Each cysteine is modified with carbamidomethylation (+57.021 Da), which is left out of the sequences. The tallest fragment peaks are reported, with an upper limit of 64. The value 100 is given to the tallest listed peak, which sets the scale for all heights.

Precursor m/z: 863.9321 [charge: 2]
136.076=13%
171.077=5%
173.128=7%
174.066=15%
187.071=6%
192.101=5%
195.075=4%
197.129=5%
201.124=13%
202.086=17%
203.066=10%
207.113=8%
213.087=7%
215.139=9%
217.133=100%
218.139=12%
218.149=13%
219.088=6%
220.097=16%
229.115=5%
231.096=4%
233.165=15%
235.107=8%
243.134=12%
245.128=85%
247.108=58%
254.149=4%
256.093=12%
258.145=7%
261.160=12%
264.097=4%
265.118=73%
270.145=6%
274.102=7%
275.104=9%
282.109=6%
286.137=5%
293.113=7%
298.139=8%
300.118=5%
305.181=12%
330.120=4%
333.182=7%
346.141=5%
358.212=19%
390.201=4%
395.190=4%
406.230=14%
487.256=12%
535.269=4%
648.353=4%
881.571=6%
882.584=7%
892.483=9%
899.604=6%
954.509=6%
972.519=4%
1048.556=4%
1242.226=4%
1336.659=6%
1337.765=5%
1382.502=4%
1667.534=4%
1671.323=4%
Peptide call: EYADSLGVPFLETSAK (0.99)
Mods: none | Elemental formula: C78H119N17O27 | Calculated mass: 1725.8461 Da | Intensity explained: 32% | Bond coverage: 8 of 15 | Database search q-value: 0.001 | Source protein: Ras-related protein Rab-1A (MGAL_10B072540, A0A8B6HND2) | Position in protein: 131-146 | Organism: Mytilus galloprovincialis | Stretches of unproven order: E1-Y2, A3-L6, G7-V8, P9-F10, A15-K16
Interpreted peaks:
a2 265.118
PFL internal 358.212
y4 406.230
y2 218.149
y2-NH3 201.124
Imm-Y 136.076
ADS-H2O internal 256.093
y3 305.181
PFLE internal 487.256
b2-H2O 275.104
y8 892.483
b2 293.113
ADS internal 274.102
SLG internal 258.145
b3-H2O 346.141
y5 535.269
y10 1048.556
y6 648.353
FLE internal 390.201
GVP internal 254.149

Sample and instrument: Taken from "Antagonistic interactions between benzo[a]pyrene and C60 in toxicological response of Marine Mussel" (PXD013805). Sample organism: Mytilus galloprovincialis. Recorded for this sample: material: digestive gland. Digestion was done with trypsin. Acquired on LTQ Orbitrap Velos.